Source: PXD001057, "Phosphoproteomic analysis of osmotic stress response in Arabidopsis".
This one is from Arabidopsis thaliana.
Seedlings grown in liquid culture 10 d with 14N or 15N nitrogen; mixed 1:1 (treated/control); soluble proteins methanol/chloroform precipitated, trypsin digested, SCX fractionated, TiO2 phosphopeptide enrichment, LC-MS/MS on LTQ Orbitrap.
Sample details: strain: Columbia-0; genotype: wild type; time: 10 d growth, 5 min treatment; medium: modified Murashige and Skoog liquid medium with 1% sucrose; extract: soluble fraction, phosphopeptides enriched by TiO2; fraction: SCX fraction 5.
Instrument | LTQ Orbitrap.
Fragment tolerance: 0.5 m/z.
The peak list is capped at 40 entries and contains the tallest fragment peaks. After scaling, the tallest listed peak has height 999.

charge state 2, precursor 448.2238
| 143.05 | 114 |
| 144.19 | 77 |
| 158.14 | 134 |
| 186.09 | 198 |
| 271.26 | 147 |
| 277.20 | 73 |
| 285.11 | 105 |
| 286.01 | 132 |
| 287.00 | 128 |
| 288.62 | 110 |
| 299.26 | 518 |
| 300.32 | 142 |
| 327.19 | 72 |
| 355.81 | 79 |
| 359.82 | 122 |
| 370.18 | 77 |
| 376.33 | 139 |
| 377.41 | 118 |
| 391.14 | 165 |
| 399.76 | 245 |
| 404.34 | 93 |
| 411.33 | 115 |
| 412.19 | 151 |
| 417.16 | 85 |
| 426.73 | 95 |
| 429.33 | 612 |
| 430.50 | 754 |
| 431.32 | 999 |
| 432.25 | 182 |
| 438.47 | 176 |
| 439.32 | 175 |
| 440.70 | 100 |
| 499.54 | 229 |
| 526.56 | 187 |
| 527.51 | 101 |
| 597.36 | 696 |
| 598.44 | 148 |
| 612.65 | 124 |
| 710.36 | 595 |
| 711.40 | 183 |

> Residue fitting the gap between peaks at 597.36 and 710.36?
The gap amounts to 113.00; the matching residue is leucine or isoleucine (L/I) at residue mass 113.08.

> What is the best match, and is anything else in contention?
  NALAS(+79.97)ALR, probability 90%
  ANIAT(+79.97)LGR, probability 10%
More than one sequence is compatible with the scan.

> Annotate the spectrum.
a2 or y1-NH3 158.14
b2 186.09
a3 or y2-NH3 271.26
b3 299.26
y6²⁺ 355.81
b4 370.18
y5 597.36
y5 M+1 598.44
y6 710.36
y6 M+1 711.40

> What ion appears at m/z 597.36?
mz=597.36; ion=y5; description=the last 5 residues (ASALR), charge 1+

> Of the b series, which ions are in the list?
b2, b3 and b4.

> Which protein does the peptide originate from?
Serine/threonine-protein kinase STN7, chloroplastic (STN7, Q9S713), residues 522 to 529.

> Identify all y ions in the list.
y5 and y6.